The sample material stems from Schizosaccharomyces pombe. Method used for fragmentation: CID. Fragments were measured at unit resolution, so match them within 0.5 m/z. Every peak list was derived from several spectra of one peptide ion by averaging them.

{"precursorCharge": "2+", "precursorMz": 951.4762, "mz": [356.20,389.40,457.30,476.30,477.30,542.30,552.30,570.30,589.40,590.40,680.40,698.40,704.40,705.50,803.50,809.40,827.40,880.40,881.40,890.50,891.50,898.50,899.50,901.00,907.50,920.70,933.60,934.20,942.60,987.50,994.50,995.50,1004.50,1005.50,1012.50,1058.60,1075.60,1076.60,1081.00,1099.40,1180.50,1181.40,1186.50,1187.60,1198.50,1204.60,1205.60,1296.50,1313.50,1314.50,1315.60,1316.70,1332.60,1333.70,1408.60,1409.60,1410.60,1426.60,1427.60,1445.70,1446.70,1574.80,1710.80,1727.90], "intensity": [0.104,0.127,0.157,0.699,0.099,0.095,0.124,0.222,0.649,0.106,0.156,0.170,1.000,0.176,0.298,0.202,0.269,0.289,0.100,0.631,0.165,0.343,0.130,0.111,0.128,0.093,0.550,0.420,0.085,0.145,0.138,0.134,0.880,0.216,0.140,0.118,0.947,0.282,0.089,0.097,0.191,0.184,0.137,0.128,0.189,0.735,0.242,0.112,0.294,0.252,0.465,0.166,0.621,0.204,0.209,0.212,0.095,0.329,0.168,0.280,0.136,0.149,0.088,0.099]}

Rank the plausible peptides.
TPEEIQEANSVDISTLR
Chance of being right: 99%

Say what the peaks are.
y6 (704.40); y10 (1075.60); y9 (1004.50); y11 (1204.60); y4 (476.30); y5 (589.40); y8 (890.50); y12 (1332.60); b8 (898.50); b13 (1426.60); y7 (803.50); b12 (1313.50); b8-H2O (880.40); y10 isotope (1076.60); y13 (1445.70); b7 (827.40); b12 isotope (1314.50); y11 isotope (1205.60); b5 (570.30); y9 isotope (1005.50); b13-NH3 (1409.60); b13-H2O (1408.60); y12 isotope (1333.70); b7-H2O (809.40); b11-H2O (1180.50); b11 (1198.50); y6 isotope (705.50); b6 (698.40); b13 isotope (1427.60); y8 isotope (891.50); b4 (457.30); b6-H2O (680.40); y14 (1574.80); y9-NH3 (987.50); b9 (1012.50); b9-H2O (994.50); y13 isotope (1446.70); b8 isotope (899.50); y3 (389.40); b5-H2O (552.30); y10-NH3 (1058.60); b12-NH3 (1296.50); y16 2+ (901.00); y5 isotope (590.40); y4 isotope (477.30); b16 (1727.90); b10 (1099.40); b13-NH3 isotope (1410.60); a5 (542.30); b16-NH3 (1710.80); parent-H2O 2+ (942.60)

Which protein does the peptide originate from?
Cytochrome b-c1 complex subunit Rieske, mitochondrial (rip1, Q09154), residues 135 to 151.

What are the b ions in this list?
b4, b5, b6, b7, b8, b9, b10, b11, b12, b13 and b16.

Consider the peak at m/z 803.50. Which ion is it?
m/z 803.50 represents y7, namely the last 7 residues (VDISTLR), charge 1+.